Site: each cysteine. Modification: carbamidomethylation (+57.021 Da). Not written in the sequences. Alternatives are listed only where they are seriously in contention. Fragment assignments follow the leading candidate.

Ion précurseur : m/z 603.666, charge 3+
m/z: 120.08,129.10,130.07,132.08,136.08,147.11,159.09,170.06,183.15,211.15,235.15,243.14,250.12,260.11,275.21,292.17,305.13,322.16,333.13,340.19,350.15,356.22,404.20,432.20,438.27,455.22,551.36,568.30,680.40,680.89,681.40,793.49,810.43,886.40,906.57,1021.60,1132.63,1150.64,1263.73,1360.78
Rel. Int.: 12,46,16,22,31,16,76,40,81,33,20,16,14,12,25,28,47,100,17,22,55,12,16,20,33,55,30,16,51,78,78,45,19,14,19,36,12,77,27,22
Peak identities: 129.10 -> y1-H2O, 136.08 -> immonium Y, 147.11 -> y1, 159.09 -> immonium W, 183.15 -> internal PI-CO, 211.15 -> internal PI, 243.14 -> internal IE, 275.21 -> y2, 292.17 -> internal YK, 322.16 -> a2, 340.19 -> internal PIE, 350.15 -> b2, 356.22 -> internal LLE, 438.27 -> y3, 455.22 -> internal PIED, 551.36 -> y4, 568.30 -> internal PIEDL, 680.40 -> y5, 680.89 -> y11(2+), 681.40 -> y11(2+) iso1, 793.49 -> y6, 906.57 -> y7, 1021.60 -> y8, 1132.63 -> y9-H2O, 1150.64 -> y9, 1263.73 -> y10, 1360.78 -> y11
Possible identities:
1. WYVPIEDLLEIYKK, 99%
Monoisotopic mass: 1807.9760 Da
Share of listed intensity explained: 81%
Backbone bonds with an ion: 12 of 13
Precursor neutral mass: 1807.976 Da
Order taken from the database: W1-Y2

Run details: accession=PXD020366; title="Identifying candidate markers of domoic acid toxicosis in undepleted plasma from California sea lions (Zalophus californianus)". organism=Zalophus californianus. Sample details: material: plasma, undepleted. Enzymatic digestion was performed using trypsin. Acquisition was done on Orbitrap Fusion Lumos.